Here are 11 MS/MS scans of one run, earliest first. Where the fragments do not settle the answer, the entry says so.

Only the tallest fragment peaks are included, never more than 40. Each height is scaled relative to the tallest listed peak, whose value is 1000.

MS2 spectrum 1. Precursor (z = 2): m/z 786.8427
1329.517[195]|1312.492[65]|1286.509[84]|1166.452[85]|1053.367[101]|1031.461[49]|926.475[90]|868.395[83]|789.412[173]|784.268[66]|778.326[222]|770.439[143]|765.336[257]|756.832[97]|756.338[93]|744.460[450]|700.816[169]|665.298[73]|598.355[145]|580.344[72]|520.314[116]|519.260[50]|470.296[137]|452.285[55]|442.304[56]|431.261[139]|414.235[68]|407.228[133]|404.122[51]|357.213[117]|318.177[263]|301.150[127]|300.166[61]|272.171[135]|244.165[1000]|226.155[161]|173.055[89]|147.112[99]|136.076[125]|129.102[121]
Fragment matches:
147.11  y1 +K
244.17  y2 +P
407.23  y3 +Y
520.31  y4 +L
789.41  y7 +GPD
926.48  y8 +H
665.30  y11++ +C[Carbamidomethyl]DQ
700.82  y12++ +A
173.06  b1 +[Carbamyl]-E
404.12  b3 +AC[Carbamidomethyl]
784.27  b6 +DQH
1053.37  b9 +GPD
1166.45  b10 +L
1329.52  b11 +Y
129.10  y1-H2O
226.16  y2-H2O
519.26  y9-NH3++
1312.49  b11-NH3
778.33  parent-NH3++
136.08  Y immonium
Rank 1: [Carbamyl]-EAC[Carbamidomethyl]DQHGPDLYPK
Confidence in the match: near certain, 99%
Mods: carbamylation on the N-terminus and carbamidomethylation on C3
Taxon: Homo sapiens
Precursor neutral mass: 1571.671 Da

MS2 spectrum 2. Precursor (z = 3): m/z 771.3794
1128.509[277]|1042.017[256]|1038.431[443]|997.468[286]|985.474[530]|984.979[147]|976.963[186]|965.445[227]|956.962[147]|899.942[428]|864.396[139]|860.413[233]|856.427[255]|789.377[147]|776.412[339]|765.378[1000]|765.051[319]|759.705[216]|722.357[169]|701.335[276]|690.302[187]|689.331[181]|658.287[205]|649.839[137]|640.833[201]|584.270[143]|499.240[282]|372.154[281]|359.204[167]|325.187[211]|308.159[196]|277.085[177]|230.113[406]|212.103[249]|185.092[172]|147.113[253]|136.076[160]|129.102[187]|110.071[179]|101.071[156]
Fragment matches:
147.11  y1 +K
690.30  y6
789.38  y7 +V
860.41  y8 +A
997.47  y9 +H
499.24  y9++
640.83  y12++ +GLI
776.41  y15++ +GTI
856.43  y16++ +C[Carbamidomethyl]
899.94  y17++ +S
956.96  y18++ +N
985.47  y19++ +G
1042.02  y20++ +I
230.11  b2 +QT
129.10  y1-H2O
976.96  y19-NH3++
212.10  b2-H2O
325.19  b3-H2O
584.27  b6-NH3
101.07  a1
765.38  parent-H2O+++
110.07  H immonium
Rank 1: QTIGNSC[Carbamidomethyl]GTIGLIHAVANN[Deamidated]QDK
Confidence in the match: toss-up, 40%
Other contenders: QTIGNSC[Carbamidomethyl]GTIGLIHAVAN[Deamidated]NQDK [long shot, 35%]; QTIGNSC[Carbamidomethyl]GTIGLIHAVANNQ[Deamidated]DK [long shot, 25%]
The site of the modification is ambiguous.
Taxon: Homo sapiens
Precursor neutral mass: 2311.116 Da

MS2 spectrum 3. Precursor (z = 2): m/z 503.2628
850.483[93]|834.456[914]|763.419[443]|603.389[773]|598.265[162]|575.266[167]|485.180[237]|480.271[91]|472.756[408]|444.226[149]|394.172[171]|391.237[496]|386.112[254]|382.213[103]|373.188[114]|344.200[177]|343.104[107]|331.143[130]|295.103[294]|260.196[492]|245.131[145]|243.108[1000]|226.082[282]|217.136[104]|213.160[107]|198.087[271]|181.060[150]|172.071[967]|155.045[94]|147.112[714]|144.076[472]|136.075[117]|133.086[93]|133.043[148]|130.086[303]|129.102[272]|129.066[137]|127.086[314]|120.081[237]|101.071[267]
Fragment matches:
147.11  y1 +K
260.20  y2 +I
391.24  y3 +M
603.39  y5 +VL
763.42  y6 +C[Carbamidomethyl]
382.21  y6++
834.46  y7 +A
172.07  b1 +[Carbamyl]-Q
243.11  b2 +A
129.10  y1-H2O
130.09  y1-NH3
226.08  b2-NH3
386.11  b3-NH3
485.18  b4-NH3
598.27  b5-NH3
144.08  a1
213.16  internal VL
217.14  internal LM-CO
245.13  internal LM
331.14  internal AC[Carbamidomethyl]V
344.20  internal VLM
373.19  internal C[Carbamidomethyl]VL
444.23  internal AC[Carbamidomethyl]VL
101.07  Q immonium
133.04  C(cam) immonium
Rank 1: [Carbamyl]-QAC[Carbamidomethyl]VLMIK
Confidence in the match: near certain, 99%
Mods: carbamylation on the N-terminus and carbamidomethylation on C3
Taxon: Homo sapiens
Precursor neutral mass: 1004.511 Da

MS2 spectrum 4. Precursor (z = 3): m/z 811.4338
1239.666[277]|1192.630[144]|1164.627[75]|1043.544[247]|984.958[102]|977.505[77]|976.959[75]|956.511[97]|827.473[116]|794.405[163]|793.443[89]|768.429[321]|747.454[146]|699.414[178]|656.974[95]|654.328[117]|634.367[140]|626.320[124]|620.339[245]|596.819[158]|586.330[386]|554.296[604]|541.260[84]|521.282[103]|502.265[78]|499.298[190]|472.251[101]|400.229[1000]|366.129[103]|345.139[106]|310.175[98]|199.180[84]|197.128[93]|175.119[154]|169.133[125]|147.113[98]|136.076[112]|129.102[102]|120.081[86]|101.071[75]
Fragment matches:
175.12  y1 +R
400.23  y3 +PQ
499.30  y4 +V
586.33  y5 +S
699.41  y6 +L
827.47  y7 +Q
956.51  y8 +E
1043.54  y9 +S
1239.67  y11 +PV
620.34  y11++
521.28  b5
634.37  b6 +I
747.45  b7 +L
1192.63  b11
596.82  b11++
794.41  b15-NH3++
169.13  internal PV-CO
197.13  internal PV
345.14  internal TEN
541.26  internal PVSEQ
101.07  Q immonium
Rank 1: AAIHQILTENTPVSEQLSVPQR picked at isotope +1
Confidence in the match: very likely, 90%
Mods: none
Taxon: Homo sapiens
Precursor neutral mass: 2431.280 Da (M+1 peak)

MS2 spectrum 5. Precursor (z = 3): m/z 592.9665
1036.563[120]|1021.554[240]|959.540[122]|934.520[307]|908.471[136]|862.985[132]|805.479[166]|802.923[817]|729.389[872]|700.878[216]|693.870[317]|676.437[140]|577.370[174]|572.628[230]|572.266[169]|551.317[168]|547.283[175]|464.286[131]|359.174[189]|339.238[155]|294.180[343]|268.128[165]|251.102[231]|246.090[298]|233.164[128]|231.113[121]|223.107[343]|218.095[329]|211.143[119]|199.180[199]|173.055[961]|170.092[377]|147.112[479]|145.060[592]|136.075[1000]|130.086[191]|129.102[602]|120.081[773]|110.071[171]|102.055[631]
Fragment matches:
147.11  y1 +K
551.32  y5
908.47  y8 +DEL
1036.56  y9 +K
700.88  y13++
729.39  y14++ +G
802.92  y15++ +F
173.06  b1 +[Carbamyl]-E
129.10  y1-H2O
130.09  y1-NH3
145.06  a1
102.06  E immonium
110.07  H immonium
120.08  F immonium
Rank 1: [Carbamyl]-EFGGGHIKDELFGTVK
Confidence in the match: very likely, 90%
Mods: carbamylation on the N-terminus
Taxon: Homo sapiens
Precursor neutral mass: 1775.878 Da

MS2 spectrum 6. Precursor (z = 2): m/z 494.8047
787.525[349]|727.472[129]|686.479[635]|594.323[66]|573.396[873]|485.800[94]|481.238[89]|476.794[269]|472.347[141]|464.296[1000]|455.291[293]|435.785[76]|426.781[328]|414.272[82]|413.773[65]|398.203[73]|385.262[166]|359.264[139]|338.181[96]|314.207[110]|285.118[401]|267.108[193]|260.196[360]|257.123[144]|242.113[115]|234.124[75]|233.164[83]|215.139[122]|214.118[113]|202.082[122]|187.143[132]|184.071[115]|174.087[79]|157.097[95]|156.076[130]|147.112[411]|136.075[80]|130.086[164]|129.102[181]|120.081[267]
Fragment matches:
147.11  y1 +K
260.20  y2 +L
359.26  y3 +V
472.35  y4 +L
573.40  y5 +T
686.48  y6 +I
787.53  y7 +T
202.08  b2 +[Carbamyl]-GT
129.10  y1-H2O
130.09  y1-NH3
385.26  y7-H2O++
435.79  y8-H2O++
184.07  b2-H2O
285.12  b3-H2O
398.20  b4-H2O
174.09  a2
485.80  parent-H2O++
187.14  internal TI-CO
215.14  internal TI
314.21  internal TLV
Rank 1: [Carbamyl]-GTTITLVLK
Confidence in the match: near certain, 99%
Mods: carbamylation on the N-terminus
Taxon: Homo sapiens
Precursor neutral mass: 987.595 Da

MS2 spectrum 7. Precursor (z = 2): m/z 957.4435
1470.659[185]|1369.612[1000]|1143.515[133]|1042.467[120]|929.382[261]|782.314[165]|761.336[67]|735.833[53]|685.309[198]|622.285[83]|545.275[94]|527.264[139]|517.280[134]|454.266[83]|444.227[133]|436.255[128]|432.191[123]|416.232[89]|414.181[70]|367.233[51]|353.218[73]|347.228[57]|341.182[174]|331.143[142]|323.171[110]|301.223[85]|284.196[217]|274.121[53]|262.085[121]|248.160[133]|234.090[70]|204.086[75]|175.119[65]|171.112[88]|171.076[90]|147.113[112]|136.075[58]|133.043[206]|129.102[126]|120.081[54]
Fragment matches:
147.11  y1 +K
248.16  y2 +T
347.23  y3 +V
622.29  y5 +C[Carbamidomethyl]D
782.31  y6 +C[Carbamidomethyl]
929.38  y7 +F
1042.47  y8 +L
1143.52  y9 +T
1369.61  y11 +PE
685.31  y11++
1470.66  y12 +T
735.83  y12++
171.11  b2 +LG
284.20  b3 +L
444.23  b4 +C[Carbamidomethyl]
545.28  b5 +T
129.10  y1-H2O
527.26  b5-H2O
416.23  a4
517.28  a5
234.09  internal C[Carbamidomethyl]T-CO
262.09  internal C[Carbamidomethyl]T
274.12  internal LC[Carbamidomethyl]
331.14  internal GLC[Carbamidomethyl]
432.19  internal GLC[Carbamidomethyl]T
120.08  F immonium
133.04  C(cam) immonium
Rank 1: LGLC[Carbamidomethyl]TPETLFC[Carbamidomethyl]C[Carbamidomethyl]DVTK
Confidence in the match: near certain, 99%
Mods: carbamidomethylation on C4, carbamidomethylation on C11 and carbamidomethylation on C12
Taxon: Homo sapiens
Precursor neutral mass: 1912.872 Da

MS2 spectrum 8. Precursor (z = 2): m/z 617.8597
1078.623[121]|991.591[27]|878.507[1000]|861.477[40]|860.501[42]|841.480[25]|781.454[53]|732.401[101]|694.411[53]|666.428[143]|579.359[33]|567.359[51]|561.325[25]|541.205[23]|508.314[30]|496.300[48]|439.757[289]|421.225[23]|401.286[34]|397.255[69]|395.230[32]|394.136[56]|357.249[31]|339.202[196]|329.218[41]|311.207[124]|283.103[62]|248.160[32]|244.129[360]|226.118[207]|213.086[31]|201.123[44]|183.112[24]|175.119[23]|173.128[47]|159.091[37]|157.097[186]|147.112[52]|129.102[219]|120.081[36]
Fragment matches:
147.11  y1 +K
397.26  y3 +HL
567.36  y5 +GL
666.43  y6 +V
781.45  y7 +D
878.51  y8 +P
439.76  y8++
991.59  y9 +I
496.30  y9++
1078.62  y10 +S
157.10  b1 +[Carbamyl]-I
244.13  b2 +S
860.50  y8-H2O
861.48  y8-NH3
226.12  b2-H2O
339.20  b3-H2O
129.10  a1
329.22  a3
173.13  internal SI-CO
183.11  internal SI-H2O
201.12  internal SI
213.09  internal PD
Rank 1: [Carbamyl]-ISIPDVGLHLK
Confidence in the match: near certain, 99%
Mods: carbamylation on the N-terminus
Taxon: Homo sapiens
Precursor neutral mass: 1233.705 Da

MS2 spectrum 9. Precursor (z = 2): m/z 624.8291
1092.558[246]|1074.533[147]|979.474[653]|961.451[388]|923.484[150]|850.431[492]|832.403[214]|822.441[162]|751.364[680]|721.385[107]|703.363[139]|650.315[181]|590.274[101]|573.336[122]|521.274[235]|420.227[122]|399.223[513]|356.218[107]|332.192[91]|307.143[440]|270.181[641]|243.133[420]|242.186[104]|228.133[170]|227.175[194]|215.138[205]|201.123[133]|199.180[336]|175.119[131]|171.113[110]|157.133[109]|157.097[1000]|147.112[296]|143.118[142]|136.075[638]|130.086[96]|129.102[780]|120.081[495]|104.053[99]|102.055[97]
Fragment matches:
147.11  y1 +K
307.14  y2 +C[Carbamidomethyl]
420.23  y3 +I
521.27  y4 +T
650.32  y5 +E
751.36  y6 +T
850.43  y7 +V
979.47  y8 +E
1092.56  y9 +I
157.10  b1 +[Carbamyl]-L
270.18  b2 +I
399.22  b3 +E
130.09  y1-NH3
129.10  a1
242.19  a2
201.12  internal VT
215.14  internal TI
243.13  internal IE
102.06  E immonium
Rank 1: [Carbamyl]-LIEVTETIC[Carbamidomethyl]K
Confidence in the match: near certain, 99%
Mods: carbamylation on the N-terminus and carbamidomethylation on C9
Taxon: Homo sapiens
Precursor neutral mass: 1247.644 Da

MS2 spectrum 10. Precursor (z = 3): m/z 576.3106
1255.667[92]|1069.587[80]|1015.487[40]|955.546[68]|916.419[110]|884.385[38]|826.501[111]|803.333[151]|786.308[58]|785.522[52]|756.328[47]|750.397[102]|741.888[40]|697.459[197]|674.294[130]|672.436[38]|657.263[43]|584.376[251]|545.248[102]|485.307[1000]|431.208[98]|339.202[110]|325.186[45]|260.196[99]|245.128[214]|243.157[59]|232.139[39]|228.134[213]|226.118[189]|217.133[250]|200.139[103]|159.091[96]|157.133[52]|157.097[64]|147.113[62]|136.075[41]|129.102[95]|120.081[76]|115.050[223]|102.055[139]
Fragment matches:
147.11  y1 +K
260.20  y2 +I
485.31  y4 +PQ
243.16  y4++
584.38  y5 +V
697.46  y6 +I
826.50  y7 +E
955.55  y8 +E
1069.59  y9 +N
1255.67  y10 +W
750.40  y12++ +PF
115.05  b1 +[Carbamyl]-A
228.13  b2 +L
325.19  b3 +P
129.10  y1-H2O
741.89  y12-NH3++
884.39  b7-NH3
200.14  a2
217.13  internal PF-CO
226.12  internal PQ
245.13  internal PF
339.20  internal PQI
431.21  internal PFW
545.25  internal PFWN
674.29  internal PFWNE
803.33  internal PFWNEE
102.06  E immonium
120.08  F immonium
159.09  W immonium
Rank 1: [Carbamyl]-ALPFWNEEIVPQIK
Confidence in the match: near certain, 99%
Mods: carbamylation on the N-terminus
Precursor neutral mass: 1725.910 Da

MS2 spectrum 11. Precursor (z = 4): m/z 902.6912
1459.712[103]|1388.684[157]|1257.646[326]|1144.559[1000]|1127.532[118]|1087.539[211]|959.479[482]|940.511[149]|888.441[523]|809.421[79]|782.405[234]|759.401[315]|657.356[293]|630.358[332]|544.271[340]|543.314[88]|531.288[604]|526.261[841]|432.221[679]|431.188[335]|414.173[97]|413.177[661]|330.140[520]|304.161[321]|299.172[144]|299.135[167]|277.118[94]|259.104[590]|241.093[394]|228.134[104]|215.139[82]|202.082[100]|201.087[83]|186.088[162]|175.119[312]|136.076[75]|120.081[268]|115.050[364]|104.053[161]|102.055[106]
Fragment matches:
175.12  y1 +R
304.16  y2 +E
432.22  y3 +Q
531.29  y4 +V
630.36  y5 +V
759.40  y6 +E
888.44  y7 +E
959.48  y8 +A
1087.54  y9 +Q
1144.56  y10 +G
1257.65  y11 +L
1388.68  y12 +M
1459.71  y13 +A
115.05  b1 +[Carbamyl]-A
202.08  b2 +S
259.10  b3 +G
330.14  b4 +A
431.19  b5 +T
544.27  b6 +I
657.36  b7 +L
1127.53  y10-NH3
241.09  b3-H2O
413.18  b5-H2O
526.26  b6-H2O
940.51  b10-H2O
186.09  internal AN
201.09  internal EA
215.14  internal TI
228.13  internal NL
277.12  internal FE
299.17  internal LAN
102.06  E immonium
104.05  M immonium
120.08  F immonium
Rank 1: [Carbamyl]-ASGATILSTLANLEGEETFEAAMLGQAEEVVQER
Confidence in the match: near certain, 99%
Mods: carbamylation on the N-terminus
Taxon: Homo sapiens
Precursor neutral mass: 3606.736 Da

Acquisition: The biological material was derived from Homo sapiens. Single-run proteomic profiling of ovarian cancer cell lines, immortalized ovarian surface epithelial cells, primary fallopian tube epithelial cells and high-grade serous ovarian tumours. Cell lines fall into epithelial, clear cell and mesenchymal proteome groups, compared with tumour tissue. Digestion: trypsin. Method used for fragmentation: HCD.